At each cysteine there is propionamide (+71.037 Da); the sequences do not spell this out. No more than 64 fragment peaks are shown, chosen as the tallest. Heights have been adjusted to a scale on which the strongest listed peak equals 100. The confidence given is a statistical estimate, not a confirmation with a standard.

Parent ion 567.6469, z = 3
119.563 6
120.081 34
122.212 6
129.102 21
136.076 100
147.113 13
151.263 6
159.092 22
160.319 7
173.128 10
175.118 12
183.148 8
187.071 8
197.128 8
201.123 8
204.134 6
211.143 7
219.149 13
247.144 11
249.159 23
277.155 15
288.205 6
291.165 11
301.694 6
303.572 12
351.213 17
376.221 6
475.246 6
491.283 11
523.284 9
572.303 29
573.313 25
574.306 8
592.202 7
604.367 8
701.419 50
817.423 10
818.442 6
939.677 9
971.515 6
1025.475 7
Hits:
1. YIVFVTNYPLTVSGK (prob. 99%)
Chemical formula: C82H125N17O22
Error: +0.2 ppm
Share of listed intensity explained: 64%
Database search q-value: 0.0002
Species: Bos taurus
Assignments:
120.081 → imm(F)
129.102 → y1-18
136.076 → imm(Y)
147.113 → y1
173.128 → VT-28 internal
183.148 → PL-28 internal
201.123 → VT internal
204.134 → y2
211.143 → PL internal
219.149 → VF-28 internal
247.144 → VF internal
249.159 → a2
277.155 → b2
291.165 → y3
351.213 → y7^2
376.221 → b3
491.283 → y5
523.284 → b4
604.367 → y6
701.419 → y7

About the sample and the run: The sample was sourced from Bos taurus. Recorded for this sample: strain: German Holstein; material: kidney cortex and medulla; medium: total mixed ration, 15% crude protein. Cleaved with trypsin. MS/MS acquired on Q Exactive HF.